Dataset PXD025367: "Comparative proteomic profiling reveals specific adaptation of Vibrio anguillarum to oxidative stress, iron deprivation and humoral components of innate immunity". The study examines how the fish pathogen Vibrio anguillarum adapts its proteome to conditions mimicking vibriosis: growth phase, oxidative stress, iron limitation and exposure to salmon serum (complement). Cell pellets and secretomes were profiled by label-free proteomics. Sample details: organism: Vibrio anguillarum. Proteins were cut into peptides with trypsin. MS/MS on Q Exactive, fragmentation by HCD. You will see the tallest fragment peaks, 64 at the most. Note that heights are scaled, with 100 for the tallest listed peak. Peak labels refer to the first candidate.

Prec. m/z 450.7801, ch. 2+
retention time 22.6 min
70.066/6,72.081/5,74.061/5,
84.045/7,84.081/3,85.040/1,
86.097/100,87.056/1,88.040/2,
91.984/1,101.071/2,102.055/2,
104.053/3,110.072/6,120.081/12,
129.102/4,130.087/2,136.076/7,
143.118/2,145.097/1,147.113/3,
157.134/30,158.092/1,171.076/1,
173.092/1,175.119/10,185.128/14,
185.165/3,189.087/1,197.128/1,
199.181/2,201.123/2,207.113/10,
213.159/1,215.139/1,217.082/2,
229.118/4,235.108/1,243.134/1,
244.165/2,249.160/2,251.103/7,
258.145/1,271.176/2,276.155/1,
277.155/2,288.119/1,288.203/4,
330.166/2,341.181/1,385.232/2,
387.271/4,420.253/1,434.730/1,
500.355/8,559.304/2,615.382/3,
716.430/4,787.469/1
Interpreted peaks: 175.119: y1+ +R | 288.203: y2+ +I | 387.271: y3+ +V | 500.355: y4+ +L | 615.382: y5+ +N(deam) | 716.430: y6+ +T | 787.469: y7+ +A | 185.128: b2+ +LA | 158.092: y1-NH3+ | 271.176: y2-NH3+ | 385.232: y7-H2O++ | 157.134: a2+ | 145.097: internal AT-CO | 173.092: internal AT | 185.165: internal LV-CO | 189.087: internal TN(deam)-CO | 201.123: internal N(deam)L-CO | 213.159: internal LV | 217.082: internal TN(deam) | 229.118: internal N(deam)L | 288.119: internal ATN(deam) | 330.166: internal TN(deam)L | 72.081: Imm-V | 74.061: Imm-T | 86.097: Imm-L/I
Top hit: LATN(deam)LVIR
ID confidence: possible, 50%
Next best: LATN(deam)LVLR - possible, 50%
The sequence fits with Ile and with Leu.
Observed mass: 899.546 Da